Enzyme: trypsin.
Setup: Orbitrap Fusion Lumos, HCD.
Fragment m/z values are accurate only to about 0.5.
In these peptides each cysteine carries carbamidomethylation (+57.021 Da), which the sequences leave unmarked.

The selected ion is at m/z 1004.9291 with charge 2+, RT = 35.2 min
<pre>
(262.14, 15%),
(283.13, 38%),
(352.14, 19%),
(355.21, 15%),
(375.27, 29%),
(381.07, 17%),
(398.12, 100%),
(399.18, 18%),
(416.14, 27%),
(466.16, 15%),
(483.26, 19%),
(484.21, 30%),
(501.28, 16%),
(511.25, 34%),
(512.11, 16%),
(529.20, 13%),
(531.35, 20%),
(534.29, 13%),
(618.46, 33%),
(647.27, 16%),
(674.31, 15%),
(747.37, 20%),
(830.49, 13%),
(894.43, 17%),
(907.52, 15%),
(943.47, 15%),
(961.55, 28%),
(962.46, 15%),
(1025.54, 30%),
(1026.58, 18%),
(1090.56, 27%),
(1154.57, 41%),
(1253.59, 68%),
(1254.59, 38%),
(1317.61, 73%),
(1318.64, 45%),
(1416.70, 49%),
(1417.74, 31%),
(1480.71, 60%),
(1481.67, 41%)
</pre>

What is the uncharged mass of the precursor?
Result 2007.844 Da; calc: (m/z − 1.00728) × 2.

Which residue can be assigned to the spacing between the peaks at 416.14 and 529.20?
The step is 113.06; leucine or isoleucine (L/I) has residue mass 113.08 and matches it.

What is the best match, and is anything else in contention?
EGNDLYYEMM(+15.99)ESGVIDK
Conf.: probable, 95%
Other candidates: none

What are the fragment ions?
y2 = 262.14, b3-H2O = 283.13, y3 = 375.27, b4-H2O = 398.12, b4 = 416.14, a5 = 501.28, b5-H2O = 511.25, b5 = 529.20, y5 = 531.35, y6 = 618.46, b6-H2O = 674.31, y7 = 747.37, y8 = 894.43, y9 = 1025.54, y9 isotope = 1026.58, y10 = 1154.57, y11 = 1317.61, y11 isotope = 1318.64, y12 = 1480.71, y12 isotope = 1481.67

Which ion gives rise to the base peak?
The annotation at m/z 398.12 is b4-H2O, which stands for the first 4 residues (EGND), charge 1+ after loss of water.

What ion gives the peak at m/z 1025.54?
m/z: 1025.54 | Ion: y9 | Description: the last 9 residues (MMESGVIDK), charge 1+

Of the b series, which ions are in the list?
b4 and b5.

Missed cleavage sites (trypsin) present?
There are none.